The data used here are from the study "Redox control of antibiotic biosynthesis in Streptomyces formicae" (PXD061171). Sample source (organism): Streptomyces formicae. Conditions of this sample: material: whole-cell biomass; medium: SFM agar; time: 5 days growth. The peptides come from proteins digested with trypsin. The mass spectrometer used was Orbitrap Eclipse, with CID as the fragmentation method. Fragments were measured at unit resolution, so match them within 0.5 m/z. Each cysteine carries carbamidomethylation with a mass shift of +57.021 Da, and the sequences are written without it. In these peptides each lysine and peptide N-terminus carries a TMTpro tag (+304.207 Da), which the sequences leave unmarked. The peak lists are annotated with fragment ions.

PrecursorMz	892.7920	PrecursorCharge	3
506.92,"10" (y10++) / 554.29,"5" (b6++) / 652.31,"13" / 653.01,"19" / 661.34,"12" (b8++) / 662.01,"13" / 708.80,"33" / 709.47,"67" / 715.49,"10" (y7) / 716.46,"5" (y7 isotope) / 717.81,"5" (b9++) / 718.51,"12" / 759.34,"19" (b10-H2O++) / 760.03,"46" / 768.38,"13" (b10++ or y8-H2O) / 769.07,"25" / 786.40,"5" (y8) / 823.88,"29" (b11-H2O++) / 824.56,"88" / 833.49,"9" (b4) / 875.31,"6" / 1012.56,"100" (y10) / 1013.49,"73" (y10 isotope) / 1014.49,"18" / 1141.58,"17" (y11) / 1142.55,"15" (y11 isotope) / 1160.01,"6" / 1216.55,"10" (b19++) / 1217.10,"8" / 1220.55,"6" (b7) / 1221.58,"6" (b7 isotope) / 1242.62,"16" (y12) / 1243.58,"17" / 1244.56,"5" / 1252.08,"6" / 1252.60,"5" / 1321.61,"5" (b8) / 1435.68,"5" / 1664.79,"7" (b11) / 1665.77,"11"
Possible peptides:
1. FSFFNCLTLTEPEAGADLLAR (90%)
PTMs: only the fixed ones; Monoisotopic mass: 2675.3590 Da; Precursor mass error: -1.8 ppm; Intensity explained: 48%; Source protein: Acetyltransferase, GNAT family (KY5_6454, A0A291QIQ7); Organism: Streptomyces formicae; Order not fixed by the main ion series: F1-F4, N5-C6, P12-E13, G15-L19, A20-R21